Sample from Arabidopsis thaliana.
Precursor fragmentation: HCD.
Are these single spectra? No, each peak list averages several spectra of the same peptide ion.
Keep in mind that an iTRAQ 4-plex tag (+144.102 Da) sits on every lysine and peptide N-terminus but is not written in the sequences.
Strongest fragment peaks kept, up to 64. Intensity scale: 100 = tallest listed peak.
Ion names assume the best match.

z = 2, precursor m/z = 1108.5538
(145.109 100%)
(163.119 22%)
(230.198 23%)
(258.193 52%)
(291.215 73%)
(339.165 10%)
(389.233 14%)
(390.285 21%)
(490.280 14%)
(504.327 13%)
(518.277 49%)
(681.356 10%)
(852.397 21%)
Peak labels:
291.22: y1
390.29: y2
504.33: y3
258.19: b1
389.23: b2
518.28: b3
852.40: b6
230.20: a1
490.28: a3
145.11: cleaved tag
Potential peptides:
#1 LMEYGNMLVMEQENVK	0.99
Modified residues: only the fixed ones
Chemical formula: C90[13C]6H158N22[15N]2O29S3
Theoretical neutral mass: 2215.0931 Da
Share of listed intensity explained: 90%
Bond coverage: 7 of 15
Taxon: Arabidopsis thaliana
Order not shown by the fragments: Y4-N6, M7-E13